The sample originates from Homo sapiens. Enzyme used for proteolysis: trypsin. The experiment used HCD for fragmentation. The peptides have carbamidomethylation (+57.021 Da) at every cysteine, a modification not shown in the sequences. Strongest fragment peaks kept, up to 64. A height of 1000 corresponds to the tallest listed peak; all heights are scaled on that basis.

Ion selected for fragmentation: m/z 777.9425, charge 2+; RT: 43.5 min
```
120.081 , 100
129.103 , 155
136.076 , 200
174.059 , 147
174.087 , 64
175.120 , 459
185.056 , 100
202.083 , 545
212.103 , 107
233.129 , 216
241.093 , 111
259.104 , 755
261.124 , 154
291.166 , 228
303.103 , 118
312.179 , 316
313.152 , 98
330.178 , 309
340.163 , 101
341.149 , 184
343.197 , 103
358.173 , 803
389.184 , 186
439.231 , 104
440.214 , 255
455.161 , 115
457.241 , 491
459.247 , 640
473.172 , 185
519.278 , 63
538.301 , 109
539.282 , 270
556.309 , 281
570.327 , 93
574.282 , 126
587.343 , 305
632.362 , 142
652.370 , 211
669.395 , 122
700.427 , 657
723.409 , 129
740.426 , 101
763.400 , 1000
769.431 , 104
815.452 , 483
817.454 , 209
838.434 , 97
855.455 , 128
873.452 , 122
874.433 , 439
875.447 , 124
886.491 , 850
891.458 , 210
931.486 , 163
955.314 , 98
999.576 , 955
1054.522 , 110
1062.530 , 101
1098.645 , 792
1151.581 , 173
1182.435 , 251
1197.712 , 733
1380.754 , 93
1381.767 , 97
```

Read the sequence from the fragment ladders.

Precursor m/z 777.9425 at 2+ works out to 1553.870 Da neutral mass.

y series, C-terminal end first, starting from the mass of water plus a proton (19.018):
y1 175.120: +156.102 = R
y2 312.179: +137.059 = H
y3 459.247: +147.068 = F
y4 587.343: +128.096 = K
y5 700.427: +113.084 = L/I
y6 815.452: +115.025 = D
y7 886.491: +71.039 = A
y8 999.576: +113.085 = L/I
y9 1098.645: +99.069 = V
y10 1197.712: +99.067 = V
Step from the last y ion to MH+: 357.17 = an unread stretch

Take a proton (1.007) as the start and read the b series from the N-terminus:
b2 202.083: +201.076 = a mass that would fit N + S
b3 259.104: +57.021 = G
b4 358.173: +99.069 = V
b5 457.241: +99.068 = V
b6 556.309: +99.068 = V
b7 669.395: +113.086 = L/I
b8 740.426: +71.031 = A
b9 855.455: +115.029 = D
b? 1380.754: +525.299 = an unread stretch
Difference between MH+ less water and the last b ion: 156.11 = R

Partial sequence: [201.076]GVVVLADLKFHR. Leu and Ile weigh the same, so both are written L.

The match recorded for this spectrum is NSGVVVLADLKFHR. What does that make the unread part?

The gap of 201.076 is NS, calculated 201.075.
Its calculated mass is 1553.868 Da, and the precursor gives 1553.870.

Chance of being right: 0.99
Ion assignments: 120.081 -> imm F, 174.087 -> a2, 175.120 -> y1, 185.056 -> b2-NH3, 202.083 -> b2, 241.093 -> b3-H2O, 259.104 -> b3, 312.179 -> y2, 330.178 -> a4, 340.163 -> b4-H2O, 341.149 -> b4-NH3, 343.197 -> internal SGVV, 358.173 -> b4, 439.231 -> b5-H2O, 440.214 -> b5-NH3, 457.241 -> b5, 459.247 -> y3, 538.301 -> b6-H2O, 539.282 -> b6-NH3, 556.309 -> b6, 587.343 -> y4, 652.370 -> b7-NH3, 669.395 -> b7, 700.427 -> y5, 723.409 -> b8-NH3, 740.426 -> b8, 769.431 -> precursor-NH3++, 815.452 -> y6, 838.434 -> b9-NH3, 855.455 -> b9, 886.491 -> y7, 999.576 -> y8, 1098.645 -> y9, 1197.712 -> y10, 1380.754 -> b13, 1381.767 -> b13 13C